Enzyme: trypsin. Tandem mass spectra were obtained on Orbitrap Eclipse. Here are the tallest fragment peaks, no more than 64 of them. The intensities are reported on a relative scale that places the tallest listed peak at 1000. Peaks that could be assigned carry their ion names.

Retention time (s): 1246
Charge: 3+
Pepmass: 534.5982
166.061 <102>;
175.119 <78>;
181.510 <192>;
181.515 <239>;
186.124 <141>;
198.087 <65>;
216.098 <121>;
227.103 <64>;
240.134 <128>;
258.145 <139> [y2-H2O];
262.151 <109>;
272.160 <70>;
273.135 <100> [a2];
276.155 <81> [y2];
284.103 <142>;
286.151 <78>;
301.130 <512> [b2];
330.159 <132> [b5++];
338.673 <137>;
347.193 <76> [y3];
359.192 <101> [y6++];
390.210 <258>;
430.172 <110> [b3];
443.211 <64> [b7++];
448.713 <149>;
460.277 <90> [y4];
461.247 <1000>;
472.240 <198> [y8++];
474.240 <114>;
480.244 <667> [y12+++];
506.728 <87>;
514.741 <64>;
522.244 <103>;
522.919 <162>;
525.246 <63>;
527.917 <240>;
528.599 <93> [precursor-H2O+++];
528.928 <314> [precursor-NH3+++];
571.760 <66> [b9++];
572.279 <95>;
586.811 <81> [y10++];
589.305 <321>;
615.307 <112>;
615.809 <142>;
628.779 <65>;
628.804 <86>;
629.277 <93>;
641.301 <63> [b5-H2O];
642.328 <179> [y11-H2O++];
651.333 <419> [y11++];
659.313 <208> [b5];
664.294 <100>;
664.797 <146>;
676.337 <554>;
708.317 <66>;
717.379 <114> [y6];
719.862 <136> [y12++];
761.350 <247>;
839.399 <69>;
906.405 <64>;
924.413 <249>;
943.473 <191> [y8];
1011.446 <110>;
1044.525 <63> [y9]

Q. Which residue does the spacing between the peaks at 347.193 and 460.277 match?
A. The gap amounts to 113.084; the matching residue is leucine or isoleucine (L/I) at residue mass 113.084.

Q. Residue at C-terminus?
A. K (lysine).

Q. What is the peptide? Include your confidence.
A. YHEKTPEQELAEK, 99%